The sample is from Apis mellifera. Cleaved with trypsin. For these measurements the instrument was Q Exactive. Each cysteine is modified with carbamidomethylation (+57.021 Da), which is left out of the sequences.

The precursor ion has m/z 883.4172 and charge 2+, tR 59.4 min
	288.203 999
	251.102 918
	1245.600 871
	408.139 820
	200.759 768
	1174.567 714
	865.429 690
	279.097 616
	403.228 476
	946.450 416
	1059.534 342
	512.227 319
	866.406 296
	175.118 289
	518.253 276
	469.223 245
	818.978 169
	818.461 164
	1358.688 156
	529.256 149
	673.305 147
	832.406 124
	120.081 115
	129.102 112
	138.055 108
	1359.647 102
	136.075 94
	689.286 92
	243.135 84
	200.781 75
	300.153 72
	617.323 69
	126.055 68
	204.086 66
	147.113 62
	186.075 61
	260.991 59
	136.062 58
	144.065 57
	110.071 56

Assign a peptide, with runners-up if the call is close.
1) DYEIADLNSQVN[Deamidated]DLR [99%]

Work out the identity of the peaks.
136.08 immonium Y; 175.12 y1; 243.14 internal-EI; 251.10 a2; 279.10 b2; 288.20 y2; 300.15 internal-IAD; 403.23 y3; 408.14 b3; 518.25 y4; 617.32 y5; 832.41 y7; 946.45 y8; 1059.53 y9; 1174.57 y10; 1245.60 y11; 1358.69 y12

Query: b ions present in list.
b2 and b3.

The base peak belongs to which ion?
That peak, m/z 288.203, is y2: the last 2 residues (LR), charge 1+.